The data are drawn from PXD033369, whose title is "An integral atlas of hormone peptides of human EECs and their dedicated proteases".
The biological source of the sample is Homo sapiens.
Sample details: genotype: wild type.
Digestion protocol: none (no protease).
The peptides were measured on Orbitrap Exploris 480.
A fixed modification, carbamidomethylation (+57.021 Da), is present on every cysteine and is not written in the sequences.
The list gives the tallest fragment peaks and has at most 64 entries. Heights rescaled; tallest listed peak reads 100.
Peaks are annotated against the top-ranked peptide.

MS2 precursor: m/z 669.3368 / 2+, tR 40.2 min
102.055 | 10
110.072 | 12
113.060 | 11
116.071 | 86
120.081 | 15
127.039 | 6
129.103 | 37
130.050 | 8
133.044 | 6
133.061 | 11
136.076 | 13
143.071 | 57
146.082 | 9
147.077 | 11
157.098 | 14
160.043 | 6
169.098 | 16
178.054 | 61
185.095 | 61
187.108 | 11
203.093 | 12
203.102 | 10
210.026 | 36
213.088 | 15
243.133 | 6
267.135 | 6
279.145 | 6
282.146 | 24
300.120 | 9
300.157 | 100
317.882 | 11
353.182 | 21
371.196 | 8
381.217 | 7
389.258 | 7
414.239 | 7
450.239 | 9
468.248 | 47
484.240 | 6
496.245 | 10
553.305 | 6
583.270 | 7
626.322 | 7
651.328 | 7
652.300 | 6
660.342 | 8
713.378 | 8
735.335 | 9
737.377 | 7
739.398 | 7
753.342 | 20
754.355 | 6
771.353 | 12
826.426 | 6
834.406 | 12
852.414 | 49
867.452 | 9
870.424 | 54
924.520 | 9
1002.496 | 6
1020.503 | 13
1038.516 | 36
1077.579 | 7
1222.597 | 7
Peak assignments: 116.07 y1+; 169.10 PA internal; 185.10 a2+; 187.11 VS internal; 203.10 y2+; 213.09 b2+; 282.15 y3-H2O+; 300.12 b3+; 300.16 y3+; 353.18 y4-H2O+; 371.20 y4+; 381.22 PSPV internal; 450.24 y5-H2O+; 468.25 y5+; 496.25 b5+; 583.27 b6+; 652.30 b7-H2O+; 737.38 y8-H2O+; 753.34 b8-H2O+; 771.35 b8+; 852.41 b9-H2O+; 870.42 b9+; 1020.50 b11-H2O+; 1038.52 b11+; 1222.60 b13+
ID: DPSPVSSTVPAPSP (confidence 99%)
Mods: none
Calculated monoisotopic mass: 1336.6511 Da
Explained intensity: 57%
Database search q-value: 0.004
From protein: Reticulon-4 (RTN4, Q9NQC3)
Measured neutral mass: 1336.659 Da
Order not shown by the fragments: D1-P2, P4-V5, S7-T8